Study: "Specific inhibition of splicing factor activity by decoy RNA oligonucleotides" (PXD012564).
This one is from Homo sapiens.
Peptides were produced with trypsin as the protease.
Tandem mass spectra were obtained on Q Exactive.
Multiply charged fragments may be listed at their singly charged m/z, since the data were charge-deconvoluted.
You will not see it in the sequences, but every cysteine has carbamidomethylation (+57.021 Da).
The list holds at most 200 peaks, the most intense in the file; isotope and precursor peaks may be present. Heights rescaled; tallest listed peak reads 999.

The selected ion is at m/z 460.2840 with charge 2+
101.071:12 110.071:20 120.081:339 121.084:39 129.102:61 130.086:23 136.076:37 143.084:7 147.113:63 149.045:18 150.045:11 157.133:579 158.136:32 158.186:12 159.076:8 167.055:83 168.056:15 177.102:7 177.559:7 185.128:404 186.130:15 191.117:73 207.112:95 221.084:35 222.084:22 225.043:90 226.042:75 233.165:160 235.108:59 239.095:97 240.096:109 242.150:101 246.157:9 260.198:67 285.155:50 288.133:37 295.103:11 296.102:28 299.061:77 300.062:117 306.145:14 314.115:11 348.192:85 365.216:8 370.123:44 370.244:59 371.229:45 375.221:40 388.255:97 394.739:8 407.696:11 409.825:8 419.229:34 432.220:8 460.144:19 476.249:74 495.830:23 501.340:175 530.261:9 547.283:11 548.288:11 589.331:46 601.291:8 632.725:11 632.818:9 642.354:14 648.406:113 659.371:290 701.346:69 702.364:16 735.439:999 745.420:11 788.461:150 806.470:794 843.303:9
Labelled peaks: 101.071 immonium Q; 120.081 immonium F; 121.084 immonium F M+1; 129.102 y1-H2O; 130.086 y1-NH3; 147.113 y1; 157.133 a2; 158.136 a2 M+1; 159.076 int(AS); 185.128 b2; 186.130 b2 M+1; 207.112 int(SF-CO); 235.108 int(SF); 242.150 int(LQ); 260.198 y2; 288.133 int(ASF-H2O); 306.145 int(ASF); 348.192 int(SFL); 370.244 y3-H2O; 371.229 y3-NH3; 388.255 y3; 394.739 y7-H2O 2+; 419.229 b4; 476.249 int(SFLQ); 501.340 y4; 642.354 b6-H2O; 648.406 y5; 735.439 y6; 788.461 y7-H2O; 806.470 y7
Candidate peptides:
1) IASFLQLK, 99%
Modified residues: none
Elemental formula: C44H74N10O11
Calculated mass: 918.5539 Da
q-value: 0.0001
Protein's organism: Homo sapiens
Precursor neutral mass: 918.553 Da
Stretches of unproven order: none